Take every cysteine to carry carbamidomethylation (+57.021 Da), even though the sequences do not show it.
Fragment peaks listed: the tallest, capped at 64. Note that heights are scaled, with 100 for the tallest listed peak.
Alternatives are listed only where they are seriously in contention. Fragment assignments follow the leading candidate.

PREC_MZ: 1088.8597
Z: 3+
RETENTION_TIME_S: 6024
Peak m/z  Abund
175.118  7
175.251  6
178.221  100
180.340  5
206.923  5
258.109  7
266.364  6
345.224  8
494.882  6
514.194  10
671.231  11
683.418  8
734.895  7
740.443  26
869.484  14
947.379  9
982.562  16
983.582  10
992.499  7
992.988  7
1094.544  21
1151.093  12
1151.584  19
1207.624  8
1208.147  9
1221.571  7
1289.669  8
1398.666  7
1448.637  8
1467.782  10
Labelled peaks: y1 +R 175.118, y3 +AV 345.224, y6 +PQI 683.418, y7 +G 740.443, y8 +E 869.484, y9 +L 982.562, y12 +NK(gg)E 1467.782, y16²⁺ 992.499, y18²⁺ +GF 1094.544, y19²⁺ +I 1151.093, y20²⁺ +I 1207.624, b2 +QE 258.109, b5-NH3 671.231, b7-NH3 947.379
Peptide call: QEDWEYIIGFCDQINK(gg)ELEGPQIAVR
Confidence in the match: 90%
Elemental formula: C144H218N38O47S
Calculated monoisotopic mass: 3263.5557 Da
Error: +0.5 ppm
Share of listed intensity explained: 43%
Cleavages seen: 12 of 25
Organism: Homo sapiens
Order not shown by the fragments: Q1-E2, D3-Y6, G9-F10, C11-I14, N15-E17, P21-I23, A24-V25

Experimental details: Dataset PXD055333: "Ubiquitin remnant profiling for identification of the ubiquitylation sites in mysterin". Source species: Homo sapiens. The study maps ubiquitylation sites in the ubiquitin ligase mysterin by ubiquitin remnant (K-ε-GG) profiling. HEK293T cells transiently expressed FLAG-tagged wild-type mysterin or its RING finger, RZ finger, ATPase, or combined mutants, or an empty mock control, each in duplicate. Experimental condition: strain: HEK293T; material: cells; genotype: mysterin wild type overexpression; extract: K-ε-GG ubiquitin remnant peptide enrichment. The protease here was trypsin. The spectra come from Orbitrap Fusion Lumos, and fragmentation was by HCD.